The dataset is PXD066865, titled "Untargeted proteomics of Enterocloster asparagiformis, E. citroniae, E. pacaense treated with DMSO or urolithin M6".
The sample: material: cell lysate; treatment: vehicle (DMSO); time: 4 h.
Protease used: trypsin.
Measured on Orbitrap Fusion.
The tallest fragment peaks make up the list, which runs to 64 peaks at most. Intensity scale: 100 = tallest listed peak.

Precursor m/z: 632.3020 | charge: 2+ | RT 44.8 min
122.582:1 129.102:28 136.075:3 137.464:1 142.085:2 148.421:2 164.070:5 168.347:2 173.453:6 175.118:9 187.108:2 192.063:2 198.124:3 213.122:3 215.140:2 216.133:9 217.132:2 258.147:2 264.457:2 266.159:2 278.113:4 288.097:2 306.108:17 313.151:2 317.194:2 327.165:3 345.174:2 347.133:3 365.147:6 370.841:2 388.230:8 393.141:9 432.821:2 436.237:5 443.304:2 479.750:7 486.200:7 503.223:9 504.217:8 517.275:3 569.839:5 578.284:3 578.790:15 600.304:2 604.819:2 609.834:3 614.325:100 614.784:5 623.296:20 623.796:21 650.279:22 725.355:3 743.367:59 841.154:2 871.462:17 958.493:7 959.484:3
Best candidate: (fo)-YNSKEPEAAAR
Match probability: 85%
Mods: formylation on the N-terminus
Formula: C53H82N16O20
Precursor error: +0.3 ppm
Bond coverage: 9 of 10
Neutral mass: 1262.589 Da
Stretches of unproven order: none
Fragment assignments: y6 614.325, y7 743.367, b5 650.279, prec-H2O++ isotope 623.796, prec-H2O++ 623.296, b2 306.108, y8 871.462, y1 175.118, internal SK 216.133, b3 393.141, b4-H2O 503.223, y4 388.230, y9++ 479.750, y9 958.493, a3 365.147, y8++ 436.237, a1 164.070, a2 278.113, internal SK-H2O 198.124, y7-H2O 725.355, y5 517.275, internal SKE-H2O 327.165, imm. Y 136.075, y3 317.194, b1 192.063, b2-H2O 288.097, internal SKE 345.174, internal KE 258.147